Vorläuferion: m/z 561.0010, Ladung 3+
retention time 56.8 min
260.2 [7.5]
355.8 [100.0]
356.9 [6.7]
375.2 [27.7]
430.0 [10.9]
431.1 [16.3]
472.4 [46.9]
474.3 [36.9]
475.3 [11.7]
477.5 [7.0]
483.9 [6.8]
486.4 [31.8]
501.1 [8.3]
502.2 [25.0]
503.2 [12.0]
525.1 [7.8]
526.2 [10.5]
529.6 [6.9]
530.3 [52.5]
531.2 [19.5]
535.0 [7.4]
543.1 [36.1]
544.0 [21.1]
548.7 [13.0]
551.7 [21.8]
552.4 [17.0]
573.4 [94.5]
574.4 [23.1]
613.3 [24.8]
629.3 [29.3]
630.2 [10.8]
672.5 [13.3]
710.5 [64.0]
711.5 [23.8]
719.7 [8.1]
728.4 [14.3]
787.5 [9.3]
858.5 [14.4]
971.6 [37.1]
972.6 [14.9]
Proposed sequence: SKTLIISDIPPVLER - 0.90
PTMs: none | Chemical formula: C76H133N19O23 | Calculated mass: 1679.9822 Da | Precursor mass error: -0.6 ppm
Assignments: 355.8 = y6^2, 430.0 = b8^2, 477.5 = b9-H2O^2, 486.4 = b9^2, 535.0 = b10^2, 613.3 = y5, 710.5 = y6, 711.5 = y6 iso1, 858.5 = b8, 971.6 = b9, 972.6 = b9 iso1

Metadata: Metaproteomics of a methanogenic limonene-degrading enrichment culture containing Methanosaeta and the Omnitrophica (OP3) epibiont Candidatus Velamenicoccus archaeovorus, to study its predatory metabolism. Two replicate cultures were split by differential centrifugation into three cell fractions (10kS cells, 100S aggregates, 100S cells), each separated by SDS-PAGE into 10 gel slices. Sample details: run type: fraction series; organism: Methanosaeta and Candidatus Velamenicoccus archaeovorus (enrichment culture); material: cells; medium: methanogenic medium with limonene as carbon source; fraction: gel slice 01. Digestion: trypsin. The fragmentation method was CID, and the measurements were made on LTQ Orbitrap Velos. Low-resolution MS/MS; allow 0.5 m/z on fragment masses.